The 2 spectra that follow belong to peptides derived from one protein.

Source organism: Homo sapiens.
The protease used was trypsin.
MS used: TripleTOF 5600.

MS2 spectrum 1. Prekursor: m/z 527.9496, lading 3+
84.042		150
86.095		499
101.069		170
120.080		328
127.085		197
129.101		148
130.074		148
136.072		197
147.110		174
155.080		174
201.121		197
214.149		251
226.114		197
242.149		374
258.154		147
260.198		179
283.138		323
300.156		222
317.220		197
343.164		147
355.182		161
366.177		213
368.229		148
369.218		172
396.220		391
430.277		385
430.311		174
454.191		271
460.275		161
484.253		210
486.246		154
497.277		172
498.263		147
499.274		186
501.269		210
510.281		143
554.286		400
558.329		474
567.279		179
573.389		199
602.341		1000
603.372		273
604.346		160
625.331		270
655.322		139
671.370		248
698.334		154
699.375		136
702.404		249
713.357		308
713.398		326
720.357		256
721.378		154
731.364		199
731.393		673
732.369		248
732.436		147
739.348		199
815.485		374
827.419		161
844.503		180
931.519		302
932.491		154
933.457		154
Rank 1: GPQITGPSLEGDLGLK (prob. 0.99)
Fragment ions: 147.110 -> y1, 260.198 -> y2, 317.220 -> y3, 430.311 -> y4, 602.341 -> y6, 731.393 -> y7, 931.519 -> y9, 155.080 -> b2, 283.138 -> b3, 396.220 -> b4, 497.277 -> b5, 554.286 -> b6, 129.101 -> y1-H2O, 720.357 -> b8-H2O, 127.085 -> a2, 368.229 -> a4, 300.156 -> internal-LEG, 86.095 -> imm. L/I

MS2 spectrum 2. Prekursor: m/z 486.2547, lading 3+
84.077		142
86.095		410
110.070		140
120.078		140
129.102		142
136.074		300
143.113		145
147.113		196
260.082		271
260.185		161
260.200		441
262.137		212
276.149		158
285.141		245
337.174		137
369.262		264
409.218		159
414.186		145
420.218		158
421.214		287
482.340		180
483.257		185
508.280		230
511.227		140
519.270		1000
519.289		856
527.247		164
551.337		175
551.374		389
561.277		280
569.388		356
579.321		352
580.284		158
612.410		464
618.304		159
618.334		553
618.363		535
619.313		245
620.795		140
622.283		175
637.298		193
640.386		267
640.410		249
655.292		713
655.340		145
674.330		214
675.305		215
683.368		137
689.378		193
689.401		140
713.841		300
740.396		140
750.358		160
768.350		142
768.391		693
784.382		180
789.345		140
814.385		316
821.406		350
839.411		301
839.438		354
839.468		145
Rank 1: GPSLQGDLAVSGDIK (prob. 0.99)
Fragment ions: 147.113 -> y1, 260.200 -> y2, 519.270 -> y5, 618.334 -> y6, 689.378 -> y7, 483.257 -> b5, 655.292 -> b7, 768.391 -> b8, 839.438 -> b9, 129.102 -> y1-H2O, 637.298 -> b7-H2O, 821.406 -> b9-H2O, 740.396 -> a8, 86.095 -> imm. L/I

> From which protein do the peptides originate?
Neuroblast differentiation-associated protein AHNAK (AHNAK, Q09666).